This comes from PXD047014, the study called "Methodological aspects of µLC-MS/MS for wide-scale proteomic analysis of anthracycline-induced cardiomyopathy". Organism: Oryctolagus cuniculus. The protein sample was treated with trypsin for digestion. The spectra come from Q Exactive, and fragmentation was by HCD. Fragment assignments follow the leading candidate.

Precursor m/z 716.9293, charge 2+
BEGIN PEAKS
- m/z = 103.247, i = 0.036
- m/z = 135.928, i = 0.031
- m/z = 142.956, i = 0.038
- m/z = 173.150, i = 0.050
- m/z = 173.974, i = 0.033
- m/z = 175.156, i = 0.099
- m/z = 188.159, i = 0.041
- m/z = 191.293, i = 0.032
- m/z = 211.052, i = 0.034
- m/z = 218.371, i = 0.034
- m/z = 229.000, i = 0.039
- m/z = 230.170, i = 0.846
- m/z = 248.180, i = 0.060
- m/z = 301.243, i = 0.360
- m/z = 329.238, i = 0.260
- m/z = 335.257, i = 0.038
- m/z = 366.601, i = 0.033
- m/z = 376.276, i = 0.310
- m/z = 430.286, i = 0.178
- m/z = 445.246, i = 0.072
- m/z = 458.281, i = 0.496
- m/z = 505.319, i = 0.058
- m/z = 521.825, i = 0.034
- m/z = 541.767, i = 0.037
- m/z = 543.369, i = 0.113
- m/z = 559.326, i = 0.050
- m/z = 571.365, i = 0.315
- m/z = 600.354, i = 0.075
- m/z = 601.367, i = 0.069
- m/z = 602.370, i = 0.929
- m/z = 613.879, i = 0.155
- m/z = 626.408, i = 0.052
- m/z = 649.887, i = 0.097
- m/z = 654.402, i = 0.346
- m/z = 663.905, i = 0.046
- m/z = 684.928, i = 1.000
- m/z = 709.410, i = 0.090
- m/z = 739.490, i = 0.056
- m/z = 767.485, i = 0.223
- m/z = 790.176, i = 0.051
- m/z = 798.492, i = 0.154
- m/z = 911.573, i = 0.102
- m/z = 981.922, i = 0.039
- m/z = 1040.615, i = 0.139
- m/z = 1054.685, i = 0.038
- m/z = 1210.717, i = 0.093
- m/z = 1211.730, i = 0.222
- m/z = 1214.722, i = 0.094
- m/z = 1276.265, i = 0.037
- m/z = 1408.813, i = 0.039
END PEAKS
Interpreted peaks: 376.276 [y1 +K[+229.1629]]; 505.319 [y2 +E]; 602.370 [y3 +P]; 329.238 [b1 +[+229.1629]-V]; 458.281 [b2 +E]; 571.365 [b3 +L]; 798.492 [y5-64]; 911.573 [y6-64]; 1040.615 [y7-64]; 654.402 [b4-64]; 767.485 [b5-64]; 301.243 [a1]; 430.286 [a2]; 543.369 [a3]; 684.928 [precursor-64(2+)]; 230.170 [intact tag]
Sequences that fit: {"[+229.1629]-VELM[+15.9949]LPEK[+229.1629]": "98%"}
Modified residues: a TMT 6/10/11-plex tag on the N-terminus, oxidation on M4 and a TMT 6/10/11-plex tag on K8
Formula: C59[13C]8H115N11[15N]2O18S
Calculated mass: 1431.8413 Da
Precursor mass error: +1.9 ppm
Intensity explained: 74%
Bonds covered: 6 of 7